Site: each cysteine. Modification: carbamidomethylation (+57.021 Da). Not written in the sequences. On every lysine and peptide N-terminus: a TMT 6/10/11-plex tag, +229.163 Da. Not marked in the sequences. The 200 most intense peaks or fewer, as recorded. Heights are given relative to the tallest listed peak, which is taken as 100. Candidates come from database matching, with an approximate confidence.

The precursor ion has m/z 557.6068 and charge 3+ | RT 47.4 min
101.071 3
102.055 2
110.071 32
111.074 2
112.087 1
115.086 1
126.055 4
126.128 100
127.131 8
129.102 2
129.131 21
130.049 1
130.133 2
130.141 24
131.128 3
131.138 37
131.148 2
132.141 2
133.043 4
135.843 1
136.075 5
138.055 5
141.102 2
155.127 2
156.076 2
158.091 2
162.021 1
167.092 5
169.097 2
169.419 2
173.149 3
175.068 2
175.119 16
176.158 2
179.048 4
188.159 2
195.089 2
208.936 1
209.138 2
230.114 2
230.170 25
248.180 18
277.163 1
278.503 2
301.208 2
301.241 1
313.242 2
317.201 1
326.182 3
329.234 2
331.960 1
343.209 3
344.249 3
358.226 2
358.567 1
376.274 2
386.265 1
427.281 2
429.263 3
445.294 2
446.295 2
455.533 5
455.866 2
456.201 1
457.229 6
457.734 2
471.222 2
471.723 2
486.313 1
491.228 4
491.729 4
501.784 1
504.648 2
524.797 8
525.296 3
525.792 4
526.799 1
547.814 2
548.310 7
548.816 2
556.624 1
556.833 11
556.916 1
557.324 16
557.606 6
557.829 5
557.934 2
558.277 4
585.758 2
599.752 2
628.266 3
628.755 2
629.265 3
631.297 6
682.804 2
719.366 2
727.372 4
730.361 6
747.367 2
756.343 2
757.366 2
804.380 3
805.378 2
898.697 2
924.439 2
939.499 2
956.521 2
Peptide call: VSNGCGHVCQPAR
ID confidence: confident, 99%
Modified residues: only the fixed ones; Monoisotopic mass: 1669.7980 Da; Explained intensity: 59%; Measured neutral mass: 1669.799 Da; Termini: one end was not made by the enzyme; Order not shown by the fragments: N3-C5, C9-Q10, P11-A12
Ion assignments: {"175.12": "y1", "343.21": "y3", "631.30": "y5", "730.36": "y6", "924.44": "y8", "628.27": "y11^2", "329.23": "b1", "747.37": "b5", "804.38": "b6", "471.22": "b7^2", "158.09": "y1-17", "326.18": "y3-17", "301.24": "a1", "719.37": "a5", "557.61": "p^3", "101.07": "immonium Q", "110.07": "immonium H", "112.09": "immonium R-17", "133.04": "immonium C(cam)", "230.17": "cleaved tag", "126.13": "tag reporter", "127.13": "tag reporter", "129.13": "tag reporter", "130.13": "tag reporter", "130.14": "tag reporter", "131.14": "tag reporter", "131.15": "tag reporter", "111.07": "immonium H+i", "132.14": "tag reporter+i", "471.72": "b7^2+i", "805.38": "b6+i"}

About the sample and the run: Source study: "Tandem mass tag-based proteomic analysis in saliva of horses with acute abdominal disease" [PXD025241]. In terms of species, the sample is from Equus caballus. Experimental condition: material: saliva; mixed conditions: acute abdominal disease and healthy horses with pooled internal standard. Cleaved with trypsin. The measurements were made on Q Exactive Plus.